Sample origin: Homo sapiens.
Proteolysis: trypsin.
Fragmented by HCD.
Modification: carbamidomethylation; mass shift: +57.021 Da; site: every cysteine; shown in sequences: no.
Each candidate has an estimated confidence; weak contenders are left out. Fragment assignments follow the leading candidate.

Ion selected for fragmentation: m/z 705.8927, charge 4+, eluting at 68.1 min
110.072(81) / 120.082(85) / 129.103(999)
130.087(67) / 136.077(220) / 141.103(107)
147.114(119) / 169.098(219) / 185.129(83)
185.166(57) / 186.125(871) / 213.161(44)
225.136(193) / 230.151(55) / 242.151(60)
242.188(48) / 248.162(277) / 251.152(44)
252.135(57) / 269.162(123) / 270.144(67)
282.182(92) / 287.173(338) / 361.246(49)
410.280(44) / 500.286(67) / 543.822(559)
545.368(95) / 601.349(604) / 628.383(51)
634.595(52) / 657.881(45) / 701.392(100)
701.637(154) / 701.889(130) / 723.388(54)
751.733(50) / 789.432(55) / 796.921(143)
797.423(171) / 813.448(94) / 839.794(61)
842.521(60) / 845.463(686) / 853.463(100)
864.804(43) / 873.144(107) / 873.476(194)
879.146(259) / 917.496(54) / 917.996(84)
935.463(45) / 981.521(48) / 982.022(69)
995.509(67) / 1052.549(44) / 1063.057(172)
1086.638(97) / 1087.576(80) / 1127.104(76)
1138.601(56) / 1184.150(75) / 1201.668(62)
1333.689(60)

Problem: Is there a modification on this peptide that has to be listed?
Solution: No, none.

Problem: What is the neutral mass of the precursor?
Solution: First m/z − 1.00728, then × 4: 2819.542 Da.

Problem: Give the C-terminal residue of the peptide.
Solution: K, lysine.

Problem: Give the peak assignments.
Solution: y1+ +K at 147.114, y2+ +T at 248.162, y3+ +I at 361.246, y5+ +IA at 545.368, y11++ at 601.349, y13++ +ED at 723.388, y14++ +F at 796.921, y15++ +L at 853.463, y16++ +Q at 917.496, y17++ +Q at 981.521, y18++ +Y at 1063.057, y19++ +K at 1127.104, y19+++ at 751.733, y20+++ +L at 789.432, y22+++ +PA at 845.463, y23+++ +T at 879.146, b2+ +GK at 186.125, b3+ +T at 287.173, b20++ at 1138.601, y1-H2O+ at 129.103, y1-NH3+ at 130.087, y2-H2O+ at 230.151, b2-NH3+ at 169.098, b3-H2O+ at 269.162, b3-NH3+ at 270.144, p-H2O++++ at 701.392, p-NH3++++ at 701.637, internal AL at 185.129, internal QL at 242.151, internal LK at 242.188, internal PAL at 282.182, internal PALK at 410.280, imm(F) at 120.082, imm(Y) at 136.077, p-NH3++++ M+1 at 701.889, y14++ M+1 at 797.423, y16++ M+1 at 917.996, y17++ M+1 at 982.022

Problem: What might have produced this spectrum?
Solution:
- GKTPALKYQQLFEDIRGQSDIAITK (99%)

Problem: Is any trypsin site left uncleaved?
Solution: No cut occurred after K2, K7 and R16, so the count is 3.